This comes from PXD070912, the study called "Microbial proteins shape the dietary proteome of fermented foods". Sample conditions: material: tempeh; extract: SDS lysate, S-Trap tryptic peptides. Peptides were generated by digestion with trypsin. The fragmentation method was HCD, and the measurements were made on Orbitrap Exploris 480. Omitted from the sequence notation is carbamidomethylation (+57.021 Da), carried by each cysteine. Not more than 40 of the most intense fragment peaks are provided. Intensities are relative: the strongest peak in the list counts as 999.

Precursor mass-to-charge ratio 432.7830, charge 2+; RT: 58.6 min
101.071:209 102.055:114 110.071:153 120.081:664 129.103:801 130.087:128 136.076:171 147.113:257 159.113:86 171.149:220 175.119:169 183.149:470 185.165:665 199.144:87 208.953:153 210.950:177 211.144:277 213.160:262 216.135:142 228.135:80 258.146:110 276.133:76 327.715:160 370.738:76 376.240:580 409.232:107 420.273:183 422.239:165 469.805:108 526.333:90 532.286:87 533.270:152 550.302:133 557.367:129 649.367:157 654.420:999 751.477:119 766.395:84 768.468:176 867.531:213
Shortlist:
1) IPPSPLIK | 55%
2) LPPPLLSK | 20%
Observed mass: 863.551 Da
Peaks accounted for for the leading candidate:
101.071 209 ?
102.055 114 ?
110.071 153 ?
120.081 664 ?
129.103 801 y1-H2O
130.087 128 y1-NH3
136.076 171 ?
147.113 257 y1
159.113 86 ?
171.149 220 ?
175.119 169 ?
183.149 470 a2
185.165 665 ?
199.144 87 ?
208.953 153 ?
210.950 177 ?
211.144 277 b2
213.160 262 ?
216.135 142 ?
228.135 80 ?
258.146 110 ?
276.133 76 ?
327.715 160 y6++
370.738 76 ?
376.240 580 y7++
409.232 107 ?
420.273 183 ?
422.239 165 ?
469.805 108 ?
526.333 90 ?
532.286 87 ?
533.270 152 ?
550.302 133 ?
557.367 129 y5
649.367 157 ?
654.420 999 y6
751.477 119 y7
766.395 84 ?
768.468 176 ?
867.531 213 ?